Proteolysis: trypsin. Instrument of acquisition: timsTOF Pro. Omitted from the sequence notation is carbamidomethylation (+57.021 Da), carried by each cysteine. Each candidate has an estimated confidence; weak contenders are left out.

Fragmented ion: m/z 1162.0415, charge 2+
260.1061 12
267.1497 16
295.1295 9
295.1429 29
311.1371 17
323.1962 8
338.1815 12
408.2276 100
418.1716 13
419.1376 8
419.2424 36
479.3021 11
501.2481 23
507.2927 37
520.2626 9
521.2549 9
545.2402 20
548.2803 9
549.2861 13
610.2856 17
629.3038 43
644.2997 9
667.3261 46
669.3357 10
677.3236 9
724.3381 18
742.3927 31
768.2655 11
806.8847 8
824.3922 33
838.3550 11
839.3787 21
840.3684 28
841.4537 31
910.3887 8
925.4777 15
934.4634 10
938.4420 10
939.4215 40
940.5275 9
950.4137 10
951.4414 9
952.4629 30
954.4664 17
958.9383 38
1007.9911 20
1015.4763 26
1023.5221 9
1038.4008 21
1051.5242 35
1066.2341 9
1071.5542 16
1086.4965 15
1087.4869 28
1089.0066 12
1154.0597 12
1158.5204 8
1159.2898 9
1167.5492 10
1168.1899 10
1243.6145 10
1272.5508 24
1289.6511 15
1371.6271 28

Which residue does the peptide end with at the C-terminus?
Arginine, R.

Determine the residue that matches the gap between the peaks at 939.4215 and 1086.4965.
That is a gap of 147.0750, so it matches phenylalanine (F) (residue mass 147.0684).

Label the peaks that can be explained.
419.2424 y3 +PFR, 548.2803 y4 +E, 677.3236 y5 +E, 824.3922 y6 +F, 939.4215 y7 +D, 1086.4965 y8 +F, 1272.5508 y10 +DA, 1371.6271 y11 +V, 295.1429 b2 +FF, 408.2276 b3 +I, 507.2927 b4 +V, 667.3261 b5 +C, 724.3381 b6 +G, 839.3787 b7 +D, 952.4629 b8 +I, 1051.5242 b9 +V, 934.4634 b8-H2O, 267.1497 a2, 479.3021 a4, 260.1061 internal VC

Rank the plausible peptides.
1) FFIVCGDIVDAFDFEEPFR (99%)

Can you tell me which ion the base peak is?
The m/z 408.2276 peak is b3, meaning the first 3 residues (FFI), charge 1+.

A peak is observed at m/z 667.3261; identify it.
That's b5 at m/z 667.3261, in other words the first 5 residues (FFIVC), charge 1+.

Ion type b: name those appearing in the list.
b2, b3, b4, b5, b6, b7, b8 and b9.